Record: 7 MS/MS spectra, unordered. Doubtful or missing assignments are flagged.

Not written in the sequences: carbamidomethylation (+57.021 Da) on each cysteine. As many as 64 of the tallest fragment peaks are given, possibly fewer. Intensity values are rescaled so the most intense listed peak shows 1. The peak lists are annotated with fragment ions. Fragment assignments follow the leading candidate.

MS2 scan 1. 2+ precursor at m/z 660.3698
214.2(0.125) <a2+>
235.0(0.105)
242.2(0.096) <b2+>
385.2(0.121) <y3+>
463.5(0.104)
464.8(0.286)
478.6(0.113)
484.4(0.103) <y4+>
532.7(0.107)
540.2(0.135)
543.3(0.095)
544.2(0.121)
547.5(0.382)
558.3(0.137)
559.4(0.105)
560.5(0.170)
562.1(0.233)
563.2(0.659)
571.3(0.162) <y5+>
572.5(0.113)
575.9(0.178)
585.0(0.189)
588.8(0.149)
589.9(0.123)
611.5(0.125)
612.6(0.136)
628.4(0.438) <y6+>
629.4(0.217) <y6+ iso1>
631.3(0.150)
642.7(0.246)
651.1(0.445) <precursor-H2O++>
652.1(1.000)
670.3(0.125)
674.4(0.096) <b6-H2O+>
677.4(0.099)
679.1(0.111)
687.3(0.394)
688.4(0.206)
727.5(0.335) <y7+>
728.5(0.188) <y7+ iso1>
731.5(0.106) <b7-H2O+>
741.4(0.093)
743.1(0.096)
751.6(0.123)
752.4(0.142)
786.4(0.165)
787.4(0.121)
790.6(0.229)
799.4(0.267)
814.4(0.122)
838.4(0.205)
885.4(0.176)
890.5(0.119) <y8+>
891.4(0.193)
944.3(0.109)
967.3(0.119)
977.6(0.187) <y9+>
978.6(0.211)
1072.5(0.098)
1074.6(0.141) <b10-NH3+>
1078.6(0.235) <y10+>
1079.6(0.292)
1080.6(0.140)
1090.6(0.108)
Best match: QLTSYVGSVRPL, near certain, 99%
Calculated monoisotopic mass: 1318.7245 Da | Precursor mass error: +0.4 ppm | Neutral mass: 1318.725 Da

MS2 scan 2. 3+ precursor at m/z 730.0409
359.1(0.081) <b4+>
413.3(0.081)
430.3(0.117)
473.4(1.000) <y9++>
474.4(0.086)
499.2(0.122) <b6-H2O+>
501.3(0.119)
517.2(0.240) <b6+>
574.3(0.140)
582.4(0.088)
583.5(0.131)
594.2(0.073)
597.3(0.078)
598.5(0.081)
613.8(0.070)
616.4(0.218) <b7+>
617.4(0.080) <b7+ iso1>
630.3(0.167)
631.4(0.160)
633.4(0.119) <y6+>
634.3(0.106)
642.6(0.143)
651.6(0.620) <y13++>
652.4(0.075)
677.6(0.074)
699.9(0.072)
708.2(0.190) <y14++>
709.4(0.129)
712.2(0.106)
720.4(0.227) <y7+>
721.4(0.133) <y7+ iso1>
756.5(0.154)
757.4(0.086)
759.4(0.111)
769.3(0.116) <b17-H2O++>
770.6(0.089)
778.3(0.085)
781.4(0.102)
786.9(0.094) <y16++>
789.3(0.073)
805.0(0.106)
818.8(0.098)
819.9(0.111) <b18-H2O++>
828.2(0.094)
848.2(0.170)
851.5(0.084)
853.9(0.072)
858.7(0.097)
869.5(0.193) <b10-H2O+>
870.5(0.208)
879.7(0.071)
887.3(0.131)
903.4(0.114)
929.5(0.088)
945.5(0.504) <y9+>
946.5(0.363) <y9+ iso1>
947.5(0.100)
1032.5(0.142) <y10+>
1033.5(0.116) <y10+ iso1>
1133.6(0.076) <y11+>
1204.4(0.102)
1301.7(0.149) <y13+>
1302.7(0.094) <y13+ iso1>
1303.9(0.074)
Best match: SGVDSAVGTLPATSPQSTSVQAK, near certain, 99%
Calculated monoisotopic mass: 2187.1019 Da | Precursor mass error: -0.5 ppm | Neutral mass: 2187.101 Da

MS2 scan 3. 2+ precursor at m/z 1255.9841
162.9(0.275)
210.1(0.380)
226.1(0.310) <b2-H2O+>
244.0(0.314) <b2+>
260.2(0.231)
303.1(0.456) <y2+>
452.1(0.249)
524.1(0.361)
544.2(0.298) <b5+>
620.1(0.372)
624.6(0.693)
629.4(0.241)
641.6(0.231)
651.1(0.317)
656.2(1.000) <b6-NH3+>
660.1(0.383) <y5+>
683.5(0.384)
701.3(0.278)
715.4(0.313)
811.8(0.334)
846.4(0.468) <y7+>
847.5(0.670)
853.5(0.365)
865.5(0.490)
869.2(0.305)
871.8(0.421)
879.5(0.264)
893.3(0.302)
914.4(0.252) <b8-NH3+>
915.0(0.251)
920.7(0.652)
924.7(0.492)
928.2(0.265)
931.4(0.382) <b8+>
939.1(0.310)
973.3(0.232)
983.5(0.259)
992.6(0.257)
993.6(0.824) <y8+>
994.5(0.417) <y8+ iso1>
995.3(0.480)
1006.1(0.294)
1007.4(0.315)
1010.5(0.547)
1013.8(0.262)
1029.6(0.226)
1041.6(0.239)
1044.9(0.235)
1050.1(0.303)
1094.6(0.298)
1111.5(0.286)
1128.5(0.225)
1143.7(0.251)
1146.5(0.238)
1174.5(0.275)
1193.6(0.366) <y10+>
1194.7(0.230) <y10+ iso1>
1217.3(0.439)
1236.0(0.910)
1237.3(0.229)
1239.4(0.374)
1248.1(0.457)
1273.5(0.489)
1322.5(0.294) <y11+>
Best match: ENENGEEEEEEAEFGEEDLFH, very likely, 90%
Calculated monoisotopic mass: 2509.9517 Da | Precursor mass error: +0.8 ppm | Neutral mass: 2509.954 Da

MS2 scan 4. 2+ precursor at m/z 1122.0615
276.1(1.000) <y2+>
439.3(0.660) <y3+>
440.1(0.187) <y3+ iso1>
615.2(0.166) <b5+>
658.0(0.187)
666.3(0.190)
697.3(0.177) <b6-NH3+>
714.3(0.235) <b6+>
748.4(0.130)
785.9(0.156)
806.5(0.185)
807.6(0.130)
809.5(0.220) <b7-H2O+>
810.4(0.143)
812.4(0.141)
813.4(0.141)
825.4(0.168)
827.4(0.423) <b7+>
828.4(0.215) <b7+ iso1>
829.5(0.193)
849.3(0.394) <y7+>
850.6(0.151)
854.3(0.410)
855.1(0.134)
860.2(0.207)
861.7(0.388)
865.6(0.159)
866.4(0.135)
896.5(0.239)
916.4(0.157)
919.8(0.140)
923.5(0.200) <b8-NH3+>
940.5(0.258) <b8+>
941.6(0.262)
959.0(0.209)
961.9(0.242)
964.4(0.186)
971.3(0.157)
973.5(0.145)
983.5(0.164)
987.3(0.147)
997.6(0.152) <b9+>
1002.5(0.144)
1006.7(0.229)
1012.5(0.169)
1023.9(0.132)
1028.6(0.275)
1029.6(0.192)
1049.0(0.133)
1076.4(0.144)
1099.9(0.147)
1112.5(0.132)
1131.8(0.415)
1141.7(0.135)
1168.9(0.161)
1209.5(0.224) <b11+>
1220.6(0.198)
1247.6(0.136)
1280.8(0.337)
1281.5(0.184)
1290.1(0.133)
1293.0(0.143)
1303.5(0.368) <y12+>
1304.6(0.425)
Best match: QWQTAVIIGPDGQPLTVYPC, very likely, 90%
Calculated monoisotopic mass: 2242.1092 Da | Precursor mass error: -0.4 ppm | Neutral mass: 2242.108 Da

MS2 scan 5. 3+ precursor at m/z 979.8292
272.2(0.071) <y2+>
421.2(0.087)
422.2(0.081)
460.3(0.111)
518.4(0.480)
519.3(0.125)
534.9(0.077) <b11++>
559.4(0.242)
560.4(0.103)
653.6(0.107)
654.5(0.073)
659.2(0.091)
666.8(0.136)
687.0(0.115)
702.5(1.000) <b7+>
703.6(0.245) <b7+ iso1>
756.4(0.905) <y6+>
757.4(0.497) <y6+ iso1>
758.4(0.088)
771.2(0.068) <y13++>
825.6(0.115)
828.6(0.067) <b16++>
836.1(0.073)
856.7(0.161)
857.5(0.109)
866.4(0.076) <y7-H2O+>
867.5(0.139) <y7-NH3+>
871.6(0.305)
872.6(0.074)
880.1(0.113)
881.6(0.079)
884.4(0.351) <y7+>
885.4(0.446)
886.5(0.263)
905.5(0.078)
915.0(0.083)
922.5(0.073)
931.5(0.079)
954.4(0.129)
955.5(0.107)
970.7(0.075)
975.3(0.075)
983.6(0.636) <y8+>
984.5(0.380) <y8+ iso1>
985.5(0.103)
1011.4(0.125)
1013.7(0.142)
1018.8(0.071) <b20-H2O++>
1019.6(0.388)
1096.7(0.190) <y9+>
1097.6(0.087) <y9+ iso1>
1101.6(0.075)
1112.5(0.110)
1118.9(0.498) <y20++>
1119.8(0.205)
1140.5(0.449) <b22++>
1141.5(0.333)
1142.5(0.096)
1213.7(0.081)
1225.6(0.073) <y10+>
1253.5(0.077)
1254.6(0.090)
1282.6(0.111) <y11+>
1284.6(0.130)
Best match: ALPPPLLPPGDSEIEEGEIVQPEEEPR, very likely, 90%
Calculated monoisotopic mass: 2936.4655 Da | Precursor mass error: +0.1 ppm | Neutral mass: 2936.466 Da

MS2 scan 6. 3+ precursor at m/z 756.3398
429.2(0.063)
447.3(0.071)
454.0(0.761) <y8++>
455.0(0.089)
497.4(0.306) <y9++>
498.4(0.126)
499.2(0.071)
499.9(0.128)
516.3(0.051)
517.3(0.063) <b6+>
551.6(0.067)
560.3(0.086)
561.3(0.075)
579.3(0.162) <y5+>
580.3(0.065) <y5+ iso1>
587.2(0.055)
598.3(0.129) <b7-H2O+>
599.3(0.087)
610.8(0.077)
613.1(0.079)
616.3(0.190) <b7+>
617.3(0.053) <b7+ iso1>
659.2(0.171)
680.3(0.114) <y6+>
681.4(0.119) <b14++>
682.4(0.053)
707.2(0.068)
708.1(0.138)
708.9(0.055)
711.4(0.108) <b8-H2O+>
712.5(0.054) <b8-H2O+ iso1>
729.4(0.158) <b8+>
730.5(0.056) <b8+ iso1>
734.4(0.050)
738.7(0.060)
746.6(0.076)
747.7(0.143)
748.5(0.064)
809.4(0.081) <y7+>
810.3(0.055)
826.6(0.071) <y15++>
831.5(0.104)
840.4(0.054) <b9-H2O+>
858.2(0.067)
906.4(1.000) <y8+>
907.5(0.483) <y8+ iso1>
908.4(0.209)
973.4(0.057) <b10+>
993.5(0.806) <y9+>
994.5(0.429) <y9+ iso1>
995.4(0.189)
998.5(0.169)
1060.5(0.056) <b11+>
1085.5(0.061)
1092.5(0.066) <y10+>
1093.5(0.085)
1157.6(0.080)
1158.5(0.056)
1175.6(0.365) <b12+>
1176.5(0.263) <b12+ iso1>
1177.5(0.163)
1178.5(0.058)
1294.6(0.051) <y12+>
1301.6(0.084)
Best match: AAGDTTVIEN[Deamidated]SDVSPETESSEK, near certain, 98%
Calculated monoisotopic mass: 2265.9972 Da | Precursor mass error: +0.2 ppm | Neutral mass: 2265.998 Da

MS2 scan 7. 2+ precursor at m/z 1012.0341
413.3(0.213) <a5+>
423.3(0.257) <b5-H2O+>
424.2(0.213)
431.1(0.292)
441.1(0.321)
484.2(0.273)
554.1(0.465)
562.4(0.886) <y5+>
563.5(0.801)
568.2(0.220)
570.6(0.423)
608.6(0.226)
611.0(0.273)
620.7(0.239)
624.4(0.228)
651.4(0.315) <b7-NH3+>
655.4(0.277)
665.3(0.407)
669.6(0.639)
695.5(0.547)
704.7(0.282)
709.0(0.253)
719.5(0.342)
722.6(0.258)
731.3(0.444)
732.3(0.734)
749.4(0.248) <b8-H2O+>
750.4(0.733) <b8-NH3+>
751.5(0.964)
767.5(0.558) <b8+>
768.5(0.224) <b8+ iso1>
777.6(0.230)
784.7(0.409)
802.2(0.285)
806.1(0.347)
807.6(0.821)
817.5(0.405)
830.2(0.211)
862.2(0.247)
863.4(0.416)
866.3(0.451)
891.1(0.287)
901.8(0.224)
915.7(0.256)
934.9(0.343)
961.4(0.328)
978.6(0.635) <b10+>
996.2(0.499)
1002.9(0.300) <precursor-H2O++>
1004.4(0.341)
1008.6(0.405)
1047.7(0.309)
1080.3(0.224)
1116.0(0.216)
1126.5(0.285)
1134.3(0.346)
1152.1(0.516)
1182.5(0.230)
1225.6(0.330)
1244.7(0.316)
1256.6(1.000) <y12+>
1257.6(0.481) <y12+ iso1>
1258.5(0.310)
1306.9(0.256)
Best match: QAAGIINVPNPGSNQPAYVL, likely, 75%
Neutral mass: 2022.054 Da

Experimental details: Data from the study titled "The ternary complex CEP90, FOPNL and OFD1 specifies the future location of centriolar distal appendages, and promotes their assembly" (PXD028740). Taxonomy: Homo sapiens. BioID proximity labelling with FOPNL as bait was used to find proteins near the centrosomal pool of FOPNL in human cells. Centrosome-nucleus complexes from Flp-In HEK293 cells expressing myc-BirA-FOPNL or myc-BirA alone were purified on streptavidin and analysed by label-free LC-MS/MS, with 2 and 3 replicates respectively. The sample: strain: HEK293 Flp-In T-REx; material: centrosome-nucleus complexes; extract: streptavidin pull-down (BioID). Cleavage enzyme: trypsin. Peptides were fragmented with CID and the spectra were recorded on Orbitrap Fusion. Fragment tolerance: 0.5 m/z.